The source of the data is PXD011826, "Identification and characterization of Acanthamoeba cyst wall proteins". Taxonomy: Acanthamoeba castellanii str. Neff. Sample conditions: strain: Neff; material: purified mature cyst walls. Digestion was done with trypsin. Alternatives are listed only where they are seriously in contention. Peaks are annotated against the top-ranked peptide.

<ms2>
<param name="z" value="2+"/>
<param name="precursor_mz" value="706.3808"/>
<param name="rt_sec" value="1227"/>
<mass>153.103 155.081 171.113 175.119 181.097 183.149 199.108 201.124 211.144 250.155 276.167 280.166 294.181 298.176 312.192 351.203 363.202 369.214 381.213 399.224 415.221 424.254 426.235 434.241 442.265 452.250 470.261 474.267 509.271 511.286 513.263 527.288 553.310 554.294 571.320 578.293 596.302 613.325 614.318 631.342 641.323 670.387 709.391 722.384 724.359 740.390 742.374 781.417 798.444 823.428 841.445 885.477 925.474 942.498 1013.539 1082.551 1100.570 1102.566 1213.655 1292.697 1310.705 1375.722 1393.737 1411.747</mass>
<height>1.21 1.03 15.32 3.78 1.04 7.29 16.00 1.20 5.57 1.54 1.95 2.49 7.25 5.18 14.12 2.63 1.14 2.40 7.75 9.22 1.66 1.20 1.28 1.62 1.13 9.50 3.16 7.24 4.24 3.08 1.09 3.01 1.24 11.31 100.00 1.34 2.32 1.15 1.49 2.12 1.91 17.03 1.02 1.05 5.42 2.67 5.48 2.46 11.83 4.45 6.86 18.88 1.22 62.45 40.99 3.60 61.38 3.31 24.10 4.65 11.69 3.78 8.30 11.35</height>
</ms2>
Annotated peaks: 175.119 = y1 +R, 276.167 = y2 +T, 474.267 = y4 +PT, 571.320 = y5 +P, 670.387 = y6 +V, 798.444 = y7 +Q, 885.477 = y8 +S, 942.498 = y9 +G, 1013.539 = y10 +A, 1100.570 = y11 +S, 1213.655 = y12 +L, 1310.705 = y13 +P, 199.108 = b2 +TP, 312.192 = b3 +L, 399.224 = b4 +S, 470.261 = b5 +A, 614.318 = b7 +GS, 742.374 = b8 +Q, 841.445 = b9 +V, 553.310 = y5-H2O, 554.294 = y5-NH3, 781.417 = y7-NH3, 434.241 = y8-H2O 2+, 925.474 = y9-NH3, 1082.551 = y11-H2O, 1292.697 = y13-H2O, 181.097 = b2-H2O, 294.181 = b3-H2O, 381.213 = b4-H2O, 452.250 = b5-H2O, 509.271 = b6-H2O, 596.302 = b7-H2O, 724.359 = b8-H2O, 823.428 = b9-H2O, 171.113 = a2, 442.265 = a5, 1411.747 = prec, 183.149 = internal-PL-CO, 201.124 = internal-LS, 211.144 = internal-PL, 280.166 = internal-PLS-H2O, 298.176 = internal-PLS, 369.214 = internal-PLSA, 426.235 = internal-PLSAG
Peptide call: TPLSAGSQVPPTTR, high, 99%
Modifications: none | Monoisotopic mass: 1410.7467 Da | Share of listed intensity explained: 92% | Bonds covered: 12 of 13 | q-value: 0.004 | Species: Acanthamoeba castellanii